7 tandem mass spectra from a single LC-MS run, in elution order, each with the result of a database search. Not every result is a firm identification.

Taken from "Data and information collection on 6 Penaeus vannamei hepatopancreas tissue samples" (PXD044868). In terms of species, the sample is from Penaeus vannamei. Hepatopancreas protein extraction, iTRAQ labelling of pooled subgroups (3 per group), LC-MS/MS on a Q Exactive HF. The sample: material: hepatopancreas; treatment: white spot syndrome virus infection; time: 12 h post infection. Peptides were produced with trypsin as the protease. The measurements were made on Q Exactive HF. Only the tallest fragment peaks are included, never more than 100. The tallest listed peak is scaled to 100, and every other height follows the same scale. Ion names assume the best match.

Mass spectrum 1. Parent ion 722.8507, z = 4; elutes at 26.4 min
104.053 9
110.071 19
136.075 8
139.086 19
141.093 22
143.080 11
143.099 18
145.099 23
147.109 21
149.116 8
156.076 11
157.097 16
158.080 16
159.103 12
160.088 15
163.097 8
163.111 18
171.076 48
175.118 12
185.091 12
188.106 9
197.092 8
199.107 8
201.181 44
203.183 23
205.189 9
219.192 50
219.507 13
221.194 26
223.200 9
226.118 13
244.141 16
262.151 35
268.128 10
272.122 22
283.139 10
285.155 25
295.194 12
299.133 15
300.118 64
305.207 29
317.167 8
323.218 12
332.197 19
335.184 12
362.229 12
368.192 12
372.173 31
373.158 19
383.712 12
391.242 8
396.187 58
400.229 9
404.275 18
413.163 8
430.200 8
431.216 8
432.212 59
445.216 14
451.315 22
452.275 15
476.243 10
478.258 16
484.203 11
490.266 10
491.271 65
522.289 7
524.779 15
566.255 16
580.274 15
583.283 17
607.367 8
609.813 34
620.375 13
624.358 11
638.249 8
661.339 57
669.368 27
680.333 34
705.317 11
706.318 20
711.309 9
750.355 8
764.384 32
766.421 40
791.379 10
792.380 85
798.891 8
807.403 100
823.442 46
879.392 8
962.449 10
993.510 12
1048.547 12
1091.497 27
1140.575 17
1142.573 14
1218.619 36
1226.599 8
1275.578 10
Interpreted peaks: 807.403: y17^2 | 792.380: b5 | 491.271: b2 | 300.118: int EP(+15.99)G | 396.187: int PP(+15.99)GQ | 661.339: b4 | 823.442: y9 | 766.421: y8 | 1218.619: y13 | 609.813: y13^2 | 764.384: a5 | 669.368: y7 | 1091.497: b8 | 285.155: int GVAG | 566.255: int PP(+15.99)GQP(+15.99)G | 299.133: int P(+15.99)GQ | 524.779: y11^2 | 580.274: int P(+15.99)APP(+15.99)GQ | 226.118: int AGP | 175.118: y1 | 362.229: b1 | 383.712: y8^2 | 335.184: y7^2 | 1048.547: y11 | 484.203: int P(+15.99)GEP(+15.99)A | 283.139: int GPQ | 962.449: b7 | 268.128: int PP(+15.99)G | 1275.578: b10 | 400.229: y4 | 104.053: immonium M | 798.891: y17-NH3^2 | 750.355: y16-NH3^2 | 413.163: int P(+15.99)GEP(+15.99)
Rank 1: (+304.21)-GEP(+15.99)GMP(+15.99)GEP(+15.99)APP(+15.99)GQP(+15.99)GPQGPP(+15.99)GVAGPR
ID confidence: favoured

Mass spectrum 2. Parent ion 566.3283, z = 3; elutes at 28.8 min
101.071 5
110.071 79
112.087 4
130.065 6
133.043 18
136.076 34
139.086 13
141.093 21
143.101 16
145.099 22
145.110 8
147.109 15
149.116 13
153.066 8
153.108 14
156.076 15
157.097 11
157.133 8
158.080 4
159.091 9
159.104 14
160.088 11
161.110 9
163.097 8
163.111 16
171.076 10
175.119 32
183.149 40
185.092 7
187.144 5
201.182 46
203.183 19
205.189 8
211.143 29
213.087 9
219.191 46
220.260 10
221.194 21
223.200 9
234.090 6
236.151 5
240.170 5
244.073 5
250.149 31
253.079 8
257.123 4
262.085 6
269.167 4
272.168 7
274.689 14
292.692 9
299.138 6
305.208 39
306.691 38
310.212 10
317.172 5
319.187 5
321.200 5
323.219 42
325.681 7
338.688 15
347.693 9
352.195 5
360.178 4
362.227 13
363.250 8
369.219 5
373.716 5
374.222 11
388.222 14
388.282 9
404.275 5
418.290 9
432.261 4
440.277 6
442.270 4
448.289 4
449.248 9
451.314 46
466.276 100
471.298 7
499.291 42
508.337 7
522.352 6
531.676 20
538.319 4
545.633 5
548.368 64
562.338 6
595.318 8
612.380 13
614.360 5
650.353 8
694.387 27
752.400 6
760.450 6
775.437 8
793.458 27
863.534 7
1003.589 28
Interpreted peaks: 466.276: y4 | 175.119: y1 | 1003.589: b6 | 793.458: y7 | 694.387: b3 | 133.043: a1 | 338.688: b3-H2O^2 | 388.222: y7-H2O^2 | 310.212: int PIV | 449.248: y4-NH3 | 347.693: b3^2 | 775.437: y7-H2O | 595.318: y5 | 272.168: y2 | 760.450: y11-NH3^2 | 262.085: b2 | 234.090: a2 | 352.195: y3-NH3 | 244.073: b2-H2O | 369.219: y3 | 538.319: int PIVVE | 112.087: immonium R-NH3
Rank 1: C(+57.02)TK(+304.21)PIVVEPPPR
ID confidence: secure
Monoisotopic mass: 1695.9649 Da | Backbone bonds with an ion: 9 of 11 | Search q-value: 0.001 | Order not fixed by the main ion series: C1-T2, P4-I5

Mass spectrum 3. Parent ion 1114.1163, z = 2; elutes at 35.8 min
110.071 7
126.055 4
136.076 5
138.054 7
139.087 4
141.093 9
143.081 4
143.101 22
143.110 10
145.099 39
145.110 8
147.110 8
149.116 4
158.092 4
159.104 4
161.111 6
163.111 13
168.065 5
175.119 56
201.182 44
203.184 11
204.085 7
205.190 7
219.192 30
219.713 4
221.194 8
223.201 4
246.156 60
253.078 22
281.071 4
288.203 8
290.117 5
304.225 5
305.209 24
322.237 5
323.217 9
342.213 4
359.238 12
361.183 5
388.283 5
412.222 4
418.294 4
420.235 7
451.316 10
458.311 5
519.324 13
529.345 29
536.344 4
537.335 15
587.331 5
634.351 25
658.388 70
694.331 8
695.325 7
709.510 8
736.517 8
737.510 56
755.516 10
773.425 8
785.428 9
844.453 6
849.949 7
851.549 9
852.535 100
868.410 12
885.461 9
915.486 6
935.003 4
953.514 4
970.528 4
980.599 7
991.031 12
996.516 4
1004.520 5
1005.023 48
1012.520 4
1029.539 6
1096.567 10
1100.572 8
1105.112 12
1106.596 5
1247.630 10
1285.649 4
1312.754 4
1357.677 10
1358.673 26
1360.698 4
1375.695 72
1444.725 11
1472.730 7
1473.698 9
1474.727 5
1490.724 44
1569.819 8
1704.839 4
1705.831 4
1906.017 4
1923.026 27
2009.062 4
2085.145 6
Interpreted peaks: 852.535: b2 | 1375.695: y13 | 658.388: y6 | 737.510: b1 | 175.119: y1 | 1490.724: y14 | 529.345: y5 | 1923.026: b13-NH3 | 1358.673: y13-NH3 | 1105.112: p-H2O^2 | 359.238: y3 | 1357.677: y13-H2O | 1247.630: y12 | 785.428: b9^2 | 1473.698: y14-NH3 | 885.461: b11^2 | 709.510: a1 | 288.203: y2 | 1100.572: y11 | 773.425: y7 | 980.599: b3 | 1472.730: y14-H2O | 849.949: b10^2 | 915.486: y9 | 1029.539: y10 | 844.453: y8 | 458.311: y4 | 935.003: b12^2 | 143.081: int AA | 1312.754: b6 | 970.528: b13^2 | 158.092: y1-NH3 | 342.213: y3-NH3 | 1012.520: y10-NH3
Rank 1: (+304.21)-K(+304.21)N(+0.98)QFANAADEAVAIR
ID confidence: secure
Monoisotopic mass: 2226.2218 Da | Backbone bonds with an ion: 14 of 14 | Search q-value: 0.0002 | Order not fixed by the main ion series: none

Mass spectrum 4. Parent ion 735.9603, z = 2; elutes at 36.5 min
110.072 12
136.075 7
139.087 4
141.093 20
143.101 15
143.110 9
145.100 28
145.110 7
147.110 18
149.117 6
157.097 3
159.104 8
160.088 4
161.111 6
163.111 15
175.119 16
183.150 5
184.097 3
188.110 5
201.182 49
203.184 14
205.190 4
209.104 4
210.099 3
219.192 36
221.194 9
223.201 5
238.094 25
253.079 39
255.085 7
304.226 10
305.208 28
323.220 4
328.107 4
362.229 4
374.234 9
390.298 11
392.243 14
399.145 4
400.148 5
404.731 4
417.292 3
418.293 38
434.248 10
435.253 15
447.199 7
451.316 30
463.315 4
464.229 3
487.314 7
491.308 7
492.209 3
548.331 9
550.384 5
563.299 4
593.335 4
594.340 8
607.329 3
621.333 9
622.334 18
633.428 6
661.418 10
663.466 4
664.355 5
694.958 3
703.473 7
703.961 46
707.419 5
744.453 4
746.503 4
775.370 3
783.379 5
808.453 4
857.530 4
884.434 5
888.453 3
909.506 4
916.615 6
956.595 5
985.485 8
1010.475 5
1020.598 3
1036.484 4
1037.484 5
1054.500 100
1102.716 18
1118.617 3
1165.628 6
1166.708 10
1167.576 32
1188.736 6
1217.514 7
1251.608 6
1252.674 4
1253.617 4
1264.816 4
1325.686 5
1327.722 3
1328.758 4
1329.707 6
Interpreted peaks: 703.961: p-CH4SO^2 | 451.316: y1 | 305.208: intact tag | 392.243: b1 | 661.418: b4 | 548.331: b3 | 491.308: b2 | 916.615: y6-CH4SO | 550.384: y2 | 663.466: y3 | 744.453: b5-CH4SO | 808.453: b5 | 463.315: a2 | 746.503: y4-CH4SO | 857.530: b6-CH4SO | 1020.598: b7
Rank 1: (+304.21)-SVGIM(+15.99)LVK(+304.21)
ID confidence: probable
Monoisotopic mass: 1469.9101 Da | Backbone bonds with an ion: 7 of 7 | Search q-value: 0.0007 | Order not fixed by the main ion series: none

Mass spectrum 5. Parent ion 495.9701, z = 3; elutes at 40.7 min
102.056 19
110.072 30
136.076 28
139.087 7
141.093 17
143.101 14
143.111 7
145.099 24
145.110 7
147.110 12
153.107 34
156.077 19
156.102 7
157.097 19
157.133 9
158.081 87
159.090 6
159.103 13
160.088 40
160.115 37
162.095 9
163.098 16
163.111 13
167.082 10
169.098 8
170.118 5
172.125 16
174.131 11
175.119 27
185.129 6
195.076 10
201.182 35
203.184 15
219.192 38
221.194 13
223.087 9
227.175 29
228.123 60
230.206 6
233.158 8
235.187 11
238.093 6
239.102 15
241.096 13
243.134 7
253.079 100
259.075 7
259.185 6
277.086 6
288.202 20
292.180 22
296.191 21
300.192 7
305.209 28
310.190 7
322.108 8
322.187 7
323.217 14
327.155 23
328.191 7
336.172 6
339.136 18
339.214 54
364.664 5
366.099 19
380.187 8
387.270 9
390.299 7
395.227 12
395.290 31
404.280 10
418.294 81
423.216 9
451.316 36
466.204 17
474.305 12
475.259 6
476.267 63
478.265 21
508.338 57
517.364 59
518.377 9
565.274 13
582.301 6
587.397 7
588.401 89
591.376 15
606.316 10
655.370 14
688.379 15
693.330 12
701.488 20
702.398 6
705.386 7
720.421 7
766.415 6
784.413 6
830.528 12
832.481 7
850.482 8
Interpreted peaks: 588.401: b3 | 418.294: b1 | 476.267: y6-NH3^2 | 517.364: b2 | 508.338: y2 | 451.316: y1 | 305.209: intact tag | 296.191: y3-CH4SO^2 | 701.488: b4 | 102.056: immonium E | 591.376: y3-CH4SO | 655.370: y3 | 474.305: p-CH4SO^3 | 830.528: b5 | 328.191: y3^2 | 390.299: a1 | 720.421: y4-CH4SO | 784.413: y4 | 766.415: y4-H2O
Rank 1: (+304.21)-LVALEM(+15.99)GK(+304.21) at M+1
ID confidence: secure
Monoisotopic mass: 1483.8894 Da | Backbone bonds with an ion: 7 of 7 | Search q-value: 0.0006 | Order not fixed by the main ion series: none

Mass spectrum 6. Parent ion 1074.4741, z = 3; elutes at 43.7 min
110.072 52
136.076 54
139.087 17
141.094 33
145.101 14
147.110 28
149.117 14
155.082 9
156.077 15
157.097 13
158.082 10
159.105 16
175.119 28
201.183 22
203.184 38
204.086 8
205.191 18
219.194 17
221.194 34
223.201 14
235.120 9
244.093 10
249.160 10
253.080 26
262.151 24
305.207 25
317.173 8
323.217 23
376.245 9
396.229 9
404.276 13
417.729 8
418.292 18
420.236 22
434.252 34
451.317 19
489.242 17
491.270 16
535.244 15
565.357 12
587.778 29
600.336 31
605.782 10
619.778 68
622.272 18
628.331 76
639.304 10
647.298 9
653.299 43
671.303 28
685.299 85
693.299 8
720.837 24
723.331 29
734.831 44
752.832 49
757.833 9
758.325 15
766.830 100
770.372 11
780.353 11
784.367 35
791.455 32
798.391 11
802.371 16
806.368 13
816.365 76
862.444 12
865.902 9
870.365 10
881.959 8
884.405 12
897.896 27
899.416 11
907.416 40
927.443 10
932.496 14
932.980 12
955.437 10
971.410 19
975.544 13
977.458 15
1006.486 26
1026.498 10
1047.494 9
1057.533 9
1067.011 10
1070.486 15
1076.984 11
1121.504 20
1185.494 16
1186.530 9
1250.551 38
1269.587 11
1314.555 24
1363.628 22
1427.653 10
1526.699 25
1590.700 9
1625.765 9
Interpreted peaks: 136.076: immonium Y | 110.072: immonium H | 907.416: y9-CH4SO | 1250.551: y12-CH4SO | 434.252: b1 | 723.331: y7 | 175.119: y1 | 1006.486: y10-CH4SO | 262.151: y2 | 1314.555: y12 | 1363.628: y13-CH4SO | 1121.504: y11-CH4SO | 971.410: y9 | 622.272: y6 | 1185.494: y11 | 535.244: y5 | 1070.486: y10 | 806.368: y8-CH4SO | 870.365: y8 | 1427.653: y13
Rank 1: (+304.21)-ESHPHDMN(+0.98)MYVFIEDVTM(+15.99)TSGSESR at M+1
ID confidence: favoured
Other contenders: (+304.21)-ESHPHDMNMYVFIEDVTM(+15.99)TSGSESR at M+2, outside chance
Deamidation and a 13C precursor both add about 1 Da.

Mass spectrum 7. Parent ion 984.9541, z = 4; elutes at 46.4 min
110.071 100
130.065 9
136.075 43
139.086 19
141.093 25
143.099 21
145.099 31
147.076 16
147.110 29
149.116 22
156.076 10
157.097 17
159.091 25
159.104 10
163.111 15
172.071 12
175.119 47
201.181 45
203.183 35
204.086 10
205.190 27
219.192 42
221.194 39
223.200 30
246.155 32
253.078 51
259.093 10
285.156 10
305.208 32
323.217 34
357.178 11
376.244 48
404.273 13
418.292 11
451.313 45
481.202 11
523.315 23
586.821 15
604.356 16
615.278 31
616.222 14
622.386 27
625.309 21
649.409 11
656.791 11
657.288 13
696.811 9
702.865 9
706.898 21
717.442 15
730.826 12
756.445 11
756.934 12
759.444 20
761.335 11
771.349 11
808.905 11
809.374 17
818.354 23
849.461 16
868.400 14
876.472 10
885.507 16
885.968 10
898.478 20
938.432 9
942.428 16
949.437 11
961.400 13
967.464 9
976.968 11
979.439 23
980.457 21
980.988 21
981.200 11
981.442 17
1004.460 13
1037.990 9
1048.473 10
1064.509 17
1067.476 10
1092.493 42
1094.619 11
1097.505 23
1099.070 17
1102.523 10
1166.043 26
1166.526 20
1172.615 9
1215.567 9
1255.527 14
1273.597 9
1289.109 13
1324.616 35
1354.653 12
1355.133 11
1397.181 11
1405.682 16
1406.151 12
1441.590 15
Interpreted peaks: 110.071: immonium H | 175.119: y1 | 136.075: immonium Y | 1092.493: b9 | 615.278: b10^2 | 159.091: immonium W | 818.354: b13^2 | 625.309: y4 | 980.457: p-H2O^4 | 586.821: y6^2 | 616.222: b5 | 961.400: b8-H2O | 761.335: b12^2 | 481.202: b8-H2O^2 | 1037.990: y14^2 | 696.811: b11^2
Rank 1: NDRDDYVTIHYENVQDGYAYAFDK(+304.21)DTYWR
ID confidence: probable
Monoisotopic mass: 3935.7970 Da | Backbone bonds with an ion: 10 of 28 | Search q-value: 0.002 | Order not fixed by the main ion series: N1-D5, Y6-I9, V14-Q15, D16-D23, K24-D25, T26-W28